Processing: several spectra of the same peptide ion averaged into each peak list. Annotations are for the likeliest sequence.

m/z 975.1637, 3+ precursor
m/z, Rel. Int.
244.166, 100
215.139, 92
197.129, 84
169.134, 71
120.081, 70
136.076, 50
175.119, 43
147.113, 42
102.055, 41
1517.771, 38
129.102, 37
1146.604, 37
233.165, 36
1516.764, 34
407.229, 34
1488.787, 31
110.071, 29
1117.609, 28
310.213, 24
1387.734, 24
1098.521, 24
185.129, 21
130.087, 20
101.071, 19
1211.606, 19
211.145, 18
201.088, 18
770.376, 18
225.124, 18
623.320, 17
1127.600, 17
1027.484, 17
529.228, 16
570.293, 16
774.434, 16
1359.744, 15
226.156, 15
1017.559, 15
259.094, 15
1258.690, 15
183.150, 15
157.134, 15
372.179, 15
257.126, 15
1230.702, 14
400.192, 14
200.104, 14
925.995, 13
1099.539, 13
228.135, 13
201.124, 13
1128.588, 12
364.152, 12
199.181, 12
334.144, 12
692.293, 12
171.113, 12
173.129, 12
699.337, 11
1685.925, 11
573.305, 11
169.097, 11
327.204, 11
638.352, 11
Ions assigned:
y(2)	244.166
a(2)	215.139
internal PV	197.129
internal PV-CO	169.134
imm. F	120.081
imm. Y	136.076
y(1)	147.113
a(1)	102.055
b(12) M+1	1517.771
y(1)-H2O	129.102
y(19)²⁺	1146.604
b(12)	1516.764
y(3)	407.229
a(12)	1488.787
internal PVL	310.213
b(11)	1387.734
y(9)	1098.521
internal LA	185.129
y(1)-NH3	130.087
imm. Q	101.071
y(10)	1211.606
internal PL	211.145
internal AE	201.088
y(6)	770.376
b(2)-H2O	225.124
b(9)-H2O	1127.600
y(8)	1027.484
y(4)	570.293
internal PYRPLF	774.434
a(11)	1359.744
y(2)-H2O	226.156
internal EE	259.094
b(10)	1258.690
internal PL-CO	183.150
internal LA-CO	157.134
b(3)	372.179
a(10)	1230.702
internal QA	200.104
y(9) M+1	1099.539
b(9)-NH3	1128.588
internal AEY	364.152
y(5)	699.337
b(9)²⁺	573.305
internal PVLAEQ	638.352
Top hit: ELEPYRPLFIEEPVLAEQAEYYPK - 99%
Monoisotopic mass: 2922.4691 Da
Matched intensity: 78%
Cleavages seen: 15 of 23
Protein's organism: Escherichia coli

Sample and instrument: Material from Escherichia coli was analysed. Fragmentation technique: HCD.